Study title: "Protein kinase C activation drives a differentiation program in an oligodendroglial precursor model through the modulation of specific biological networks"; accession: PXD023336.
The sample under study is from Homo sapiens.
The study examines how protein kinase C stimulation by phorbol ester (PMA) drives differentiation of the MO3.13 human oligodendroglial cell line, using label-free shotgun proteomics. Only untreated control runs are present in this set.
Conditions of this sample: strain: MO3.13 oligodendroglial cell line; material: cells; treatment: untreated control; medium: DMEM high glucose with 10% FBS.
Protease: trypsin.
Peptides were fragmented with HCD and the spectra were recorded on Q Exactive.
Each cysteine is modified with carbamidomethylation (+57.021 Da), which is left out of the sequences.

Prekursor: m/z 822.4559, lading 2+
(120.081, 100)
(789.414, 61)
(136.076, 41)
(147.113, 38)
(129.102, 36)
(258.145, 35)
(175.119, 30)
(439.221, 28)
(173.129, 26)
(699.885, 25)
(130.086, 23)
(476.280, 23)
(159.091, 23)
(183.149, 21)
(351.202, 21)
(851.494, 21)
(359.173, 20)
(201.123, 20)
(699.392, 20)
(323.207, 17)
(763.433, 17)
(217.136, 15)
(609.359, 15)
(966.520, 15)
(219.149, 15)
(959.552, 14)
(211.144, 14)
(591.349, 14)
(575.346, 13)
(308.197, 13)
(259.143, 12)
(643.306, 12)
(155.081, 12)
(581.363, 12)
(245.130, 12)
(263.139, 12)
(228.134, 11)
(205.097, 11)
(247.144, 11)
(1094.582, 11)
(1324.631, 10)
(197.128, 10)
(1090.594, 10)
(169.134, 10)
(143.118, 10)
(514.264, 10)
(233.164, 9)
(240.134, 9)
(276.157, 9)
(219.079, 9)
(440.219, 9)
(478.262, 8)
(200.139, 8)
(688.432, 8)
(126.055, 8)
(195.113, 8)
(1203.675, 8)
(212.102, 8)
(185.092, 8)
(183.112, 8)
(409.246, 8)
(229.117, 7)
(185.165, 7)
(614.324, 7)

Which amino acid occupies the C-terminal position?
Lysine (K).

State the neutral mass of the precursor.
Computed: 1642.897 Da. Method: (m/z − 1.00728) × 2.

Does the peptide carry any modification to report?
Negative.

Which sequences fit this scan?
VFPPLTSLPGPVYEK, 0.99

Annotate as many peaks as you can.
Imm-F (120.08), y(1)-H2O (129.10), y(1)-NH3 (130.09), Imm-Y (136.08), y(1) (147.11), a(2) (219.15), b(2) (247.14), y(2)-H2O (258.15), y(2) (276.16), PPL internal (308.20), PGPV internal (351.20), PPLT internal (409.25), y(3) (439.22), y(13) 2+ (699.39), y(7) (789.41), y(10) (1090.59), y(11) (1203.68)

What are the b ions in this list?
b2.

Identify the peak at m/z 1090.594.
The signal at m/z 1090.594 is annotated y(10): the last 10 residues (TSLPGPVYEK), charge 1+.

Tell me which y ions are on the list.
y1, y2, y3, y7, y10, y11 and y13.

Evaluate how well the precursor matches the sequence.
The computed m/z is 822.4558; the error is therefore +0.1 ppm.